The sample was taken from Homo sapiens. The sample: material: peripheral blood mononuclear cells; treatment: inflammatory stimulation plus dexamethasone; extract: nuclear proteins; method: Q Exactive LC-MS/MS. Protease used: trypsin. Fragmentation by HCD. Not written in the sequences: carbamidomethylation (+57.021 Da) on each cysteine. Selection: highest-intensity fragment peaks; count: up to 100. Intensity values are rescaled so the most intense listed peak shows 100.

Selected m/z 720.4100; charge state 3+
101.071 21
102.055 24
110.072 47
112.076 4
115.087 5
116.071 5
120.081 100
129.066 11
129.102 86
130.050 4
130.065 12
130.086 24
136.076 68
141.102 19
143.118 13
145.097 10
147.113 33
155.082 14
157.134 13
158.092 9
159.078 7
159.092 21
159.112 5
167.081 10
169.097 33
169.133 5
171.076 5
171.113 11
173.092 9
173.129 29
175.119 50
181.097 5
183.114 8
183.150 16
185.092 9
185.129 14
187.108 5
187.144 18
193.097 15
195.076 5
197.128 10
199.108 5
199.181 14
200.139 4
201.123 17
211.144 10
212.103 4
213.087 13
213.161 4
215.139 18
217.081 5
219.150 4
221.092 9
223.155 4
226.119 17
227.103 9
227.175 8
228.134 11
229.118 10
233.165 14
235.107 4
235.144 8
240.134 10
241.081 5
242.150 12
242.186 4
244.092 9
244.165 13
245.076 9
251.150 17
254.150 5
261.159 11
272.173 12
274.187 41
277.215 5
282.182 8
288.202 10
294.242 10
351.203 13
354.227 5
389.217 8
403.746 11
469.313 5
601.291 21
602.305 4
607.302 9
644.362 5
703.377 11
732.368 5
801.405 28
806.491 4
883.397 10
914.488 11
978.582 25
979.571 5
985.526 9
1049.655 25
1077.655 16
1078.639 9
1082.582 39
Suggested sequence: TAPARVPTLAVPAISLPDDVR
Confidence in the match: 98%
Monoisotopic mass: 2158.2110 Da
Precursor mass error: -1.3 ppm
Explained intensity: 22%
Bond coverage: 10 of 20
Species: Homo sapiens
Observed mass: 2158.208 Da
Assigned peaks: 175.119 = y1; 274.187 = y2; 1082.582 = y10; 801.405 = y7; 978.582 = b10; 601.291 = y5; 1077.655 = b11; 155.082 = b2-H2O; 242.150 = a3; 914.488 = y8; 240.134 = internal-APA; 145.097 = a2; 985.526 = y9; 173.092 = b2; 158.092 = y1-NH3; 282.182 = internal-PAI; 389.217 = y3